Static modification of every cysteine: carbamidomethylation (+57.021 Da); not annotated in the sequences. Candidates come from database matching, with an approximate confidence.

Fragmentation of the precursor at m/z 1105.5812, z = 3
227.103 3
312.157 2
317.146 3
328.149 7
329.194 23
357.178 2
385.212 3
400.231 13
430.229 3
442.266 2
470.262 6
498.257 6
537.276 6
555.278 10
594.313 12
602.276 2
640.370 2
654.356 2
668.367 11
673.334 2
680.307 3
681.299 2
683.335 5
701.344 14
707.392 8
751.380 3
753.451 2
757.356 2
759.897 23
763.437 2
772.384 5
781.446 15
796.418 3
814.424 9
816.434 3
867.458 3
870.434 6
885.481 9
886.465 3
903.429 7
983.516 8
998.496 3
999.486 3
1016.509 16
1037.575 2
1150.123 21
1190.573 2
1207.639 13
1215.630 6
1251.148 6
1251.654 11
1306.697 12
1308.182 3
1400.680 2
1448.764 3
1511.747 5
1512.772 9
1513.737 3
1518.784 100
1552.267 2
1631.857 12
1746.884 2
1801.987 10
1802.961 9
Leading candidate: IVGDSTQIAMPETGIGLIPDVGGSWLLGHAPGR
Confidence in the match: 90%
PTMs: none | Formula: C147H236N40O45S | Bond coverage: 15 of 32 | Source protein: 3-hydroxyisobutyryl-CoA hydrolase (Pden_4481, A1BAK1) | Position in protein: 125-157 | Species: Paracoccus denitrificans | Neutral mass: 3313.722 Da
Peaks accounted for: 329.194: y3 | 400.231: y4 | 594.313: y6 | 707.392: y7 | 1207.639: y12 | 1306.697: y13 | 1518.784: y15 | 759.897: y15++ | 1631.857: y16 | 816.434: y16++ | 1801.987: y18 | 1150.123: y23++ | 1215.630: y24++ | 1251.148: y25++ | 385.212: b4 | 701.344: b7 | 814.424: b8 | 885.481: b9 | 1016.509: b10 | 1400.680: b14 | 1513.737: b15 | 751.380: y15-NH3++ | 555.278: b6-H2O | 683.335: b7-H2O | 796.418: b8-H2O | 867.458: b9-H2O | 998.496: b10-H2O | 999.486: b10-NH3 | 227.103: int(PE) | 312.157: int(PDV) | 317.146: int(STQ) | 328.149: int(PET) | 430.229: int(STQI) | 498.257: int(PETGI) | 1251.654: y25++ 13C

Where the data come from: The sample is from Paracoccus denitrificans PD1222. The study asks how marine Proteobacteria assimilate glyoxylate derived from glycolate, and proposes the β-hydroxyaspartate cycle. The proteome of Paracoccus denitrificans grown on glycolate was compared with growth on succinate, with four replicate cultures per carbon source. Experimental condition: strain: PD1222; material: cells; time: mid-exponential phase; extract: SDS lysate, tryptic peptides (SP3). Enzymatic digestion was performed using trypsin. Analysis was carried out on Q Exactive.